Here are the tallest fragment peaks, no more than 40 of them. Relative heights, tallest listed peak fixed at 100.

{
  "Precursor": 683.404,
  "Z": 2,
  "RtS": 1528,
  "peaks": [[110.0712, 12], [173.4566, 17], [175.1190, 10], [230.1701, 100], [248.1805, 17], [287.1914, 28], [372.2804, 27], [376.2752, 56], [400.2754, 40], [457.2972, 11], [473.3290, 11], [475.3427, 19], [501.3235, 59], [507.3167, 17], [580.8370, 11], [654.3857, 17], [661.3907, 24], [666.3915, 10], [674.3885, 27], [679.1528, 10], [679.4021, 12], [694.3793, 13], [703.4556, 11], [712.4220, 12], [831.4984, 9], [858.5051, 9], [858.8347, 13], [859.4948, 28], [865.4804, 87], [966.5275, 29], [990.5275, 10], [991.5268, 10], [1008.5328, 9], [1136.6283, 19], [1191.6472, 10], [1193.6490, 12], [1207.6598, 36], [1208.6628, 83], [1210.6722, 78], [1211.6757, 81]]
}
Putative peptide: [TMT6plex]-GITPNFMK[TMT6plex] [99%]
Molecular formula: C57[13C]8H106N12[15N]2O15S | Intensity explained: 49% | From protein: Mitochondrial adenyl nucleotide antiporter SLC25A24 (SLC25A24, Q6NUK1) | Location: 446-453 | Protein's organism: Homo sapiens | Stretches of unproven order: P4-N5
Annotated peaks: {"cleaved tag": 230.1701, "b1": 287.1914, "a2": 372.2804, "y1": 376.2752, "b2": 400.2754, "a3": 473.3290, "b3": 501.3235, "y2": 507.3167, "y3": 654.3857, "b5": 712.4220, "a6": 831.4984, "b6": 859.4948, "y5": 865.4804, "y6": 966.5275, "b7": 990.5275, "b7 13C": 991.5268}

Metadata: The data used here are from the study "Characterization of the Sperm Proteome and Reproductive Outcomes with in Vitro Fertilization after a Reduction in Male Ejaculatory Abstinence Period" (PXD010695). The sample is from Homo sapiens. Sample conditions: material: sperm from semen; clinical group: normal. Digestion of the proteins employed trypsin. Spectra were acquired by HCD fragmentation; the instrument was Orbitrap Fusion.